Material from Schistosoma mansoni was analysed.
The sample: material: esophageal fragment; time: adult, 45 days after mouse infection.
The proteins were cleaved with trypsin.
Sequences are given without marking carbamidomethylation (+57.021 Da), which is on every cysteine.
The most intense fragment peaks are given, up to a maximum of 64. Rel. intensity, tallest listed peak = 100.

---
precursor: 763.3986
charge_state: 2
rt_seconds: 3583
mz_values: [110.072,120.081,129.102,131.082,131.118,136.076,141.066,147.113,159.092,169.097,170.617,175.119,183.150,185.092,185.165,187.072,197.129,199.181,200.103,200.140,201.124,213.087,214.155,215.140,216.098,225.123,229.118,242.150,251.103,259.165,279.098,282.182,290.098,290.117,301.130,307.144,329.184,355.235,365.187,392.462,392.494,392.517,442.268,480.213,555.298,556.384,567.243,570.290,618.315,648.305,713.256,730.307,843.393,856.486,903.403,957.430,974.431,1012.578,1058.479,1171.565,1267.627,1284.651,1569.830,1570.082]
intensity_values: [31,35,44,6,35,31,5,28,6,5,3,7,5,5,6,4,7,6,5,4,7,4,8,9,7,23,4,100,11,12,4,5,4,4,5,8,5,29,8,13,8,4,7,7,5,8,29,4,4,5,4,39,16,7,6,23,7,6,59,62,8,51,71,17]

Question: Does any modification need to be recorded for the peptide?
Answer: Negative.

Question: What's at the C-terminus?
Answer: Lysine, symbol K.

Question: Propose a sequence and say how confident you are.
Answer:
- IQILTNLYSDSMK [99%]

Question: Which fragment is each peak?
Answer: 242.15 b2 | 1171.57 y10 | 1058.48 y9 | 1284.65 y11 | 129.10 y1-18 | 730.31 y6 | 136.08 imm. Y | 355.24 b3 | 567.24 y5 | 147.11 y1 | 225.12 b2-17 | 957.43 y8 | 843.39 y7 | 251.10 internal YS | 215.14 internal LT | 214.16 a2 | 365.19 y3 | 1267.63 y11-17 | 442.27 internal ILTN | 197.13 internal LT-18 | 216.10 internal TN | 480.21 y4 | 329.18 internal LTN | 290.10 internal SDS

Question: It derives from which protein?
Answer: Integrin (A0A5K4F239), residues 322 to 334 (other genes whose proteins hold it: 1).

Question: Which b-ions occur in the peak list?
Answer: b2 and b3.

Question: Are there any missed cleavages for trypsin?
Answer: No missed cleavages.

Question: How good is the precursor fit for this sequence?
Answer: The error is -2.1 ppm, given a calculated m/z of 763.4002.